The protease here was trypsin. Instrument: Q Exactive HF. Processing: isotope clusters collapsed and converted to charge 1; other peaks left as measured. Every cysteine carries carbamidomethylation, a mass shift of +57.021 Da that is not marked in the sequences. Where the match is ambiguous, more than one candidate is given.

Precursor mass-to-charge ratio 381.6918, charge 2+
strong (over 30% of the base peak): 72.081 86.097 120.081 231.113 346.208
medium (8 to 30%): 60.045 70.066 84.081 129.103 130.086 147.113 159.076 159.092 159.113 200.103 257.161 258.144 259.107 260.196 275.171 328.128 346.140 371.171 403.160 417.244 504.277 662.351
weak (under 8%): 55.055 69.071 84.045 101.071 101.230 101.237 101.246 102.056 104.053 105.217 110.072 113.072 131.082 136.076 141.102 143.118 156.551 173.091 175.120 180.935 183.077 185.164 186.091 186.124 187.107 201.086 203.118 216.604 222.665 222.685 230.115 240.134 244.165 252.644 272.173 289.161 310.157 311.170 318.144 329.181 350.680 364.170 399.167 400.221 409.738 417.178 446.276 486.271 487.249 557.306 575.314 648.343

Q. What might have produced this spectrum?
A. [Gln->pyro-Glu]-QFSAAQK (prob. 0.99)

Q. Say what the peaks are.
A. a2 = 231.11; y3 = 346.21; imm F = 120.08; y5 = 504.28; y1 = 147.11; y4 = 417.24; y1-H2O = 129.10; imm S = 60.05; b3 = 346.14; y2-NH3 = 258.14; b2 = 259.11; imm K-NH3 = 84.08; y1-NH3 = 130.09; b3-H2O = 328.13; internal AQ = 200.10; internal SA = 159.08; y2 = 275.17; y2-H2O = 257.16; internal SA-CO = 131.08; b4-H2O = 399.17; y5++ = 252.64; a1 = 84.05; imm Q = 101.07; b4 = 417.18; y4-NH3 = 400.22; y3-NH3 = 329.18; y5-NH3 = 487.25; a3 = 318.14; internal SAA = 230.12; y5-H2O = 486.27

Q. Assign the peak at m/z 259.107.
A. Identity of m/z 259.107: b2 - the first 2 residues (QF), charge 1+.

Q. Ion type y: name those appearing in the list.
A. y1, y2, y3, y4 and y5.

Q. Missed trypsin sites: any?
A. Count: 0.

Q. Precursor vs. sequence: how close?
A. Expected m/z 381.6927; deviation -2.3 ppm.